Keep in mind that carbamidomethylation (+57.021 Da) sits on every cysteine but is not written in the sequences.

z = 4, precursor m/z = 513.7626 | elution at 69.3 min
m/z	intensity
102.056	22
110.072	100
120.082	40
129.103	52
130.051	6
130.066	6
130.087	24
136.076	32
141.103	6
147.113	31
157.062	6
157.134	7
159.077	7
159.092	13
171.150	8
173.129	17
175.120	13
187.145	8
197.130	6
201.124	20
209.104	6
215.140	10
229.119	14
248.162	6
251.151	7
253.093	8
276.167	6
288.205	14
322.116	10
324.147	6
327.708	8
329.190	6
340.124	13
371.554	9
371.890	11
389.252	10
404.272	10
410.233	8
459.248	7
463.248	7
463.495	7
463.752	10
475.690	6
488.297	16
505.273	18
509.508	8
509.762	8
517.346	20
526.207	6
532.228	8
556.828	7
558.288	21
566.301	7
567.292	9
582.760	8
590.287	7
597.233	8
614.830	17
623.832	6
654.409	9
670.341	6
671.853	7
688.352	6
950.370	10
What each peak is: {"147.113": "y_1", "517.346": "y_4", "654.409": "y_5", "327.708": "y_5²⁺", "488.297": "y_8²⁺", "556.828": "y_9²⁺", "371.554": "y_9³⁺", "671.853": "y_11²⁺", "463.248": "y_15⁴⁺", "340.124": "b_3", "526.207": "b_4", "129.103": "y_1-H2O", "130.087": "y_1-NH3", "322.116": "b_3-H2O", "509.508": "parent-NH3⁴⁺", "459.248": "int. HHAL", "110.072": "imm H", "159.092": "imm W", "371.890": "y_9³⁺ M+1", "463.495": "y_15⁴⁺ M+1", "509.762": "parent-NH3⁴⁺ M+1"}
Leading candidate: SDHWALDDHHALHLTRK - 99%
Calculated mass: 2051.0086 Da | Share of listed intensity explained: 45% | Species: Homo sapiens | Precursor neutral mass: 2051.021 Da | Residues the ladder does not order: S1-D2, A5-L6, H10-L12, L14-R16

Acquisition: Source species: Homo sapiens. Recorded for this sample: method: Q Exactive, LC-MS/MS. Ion dissociation was performed by HCD.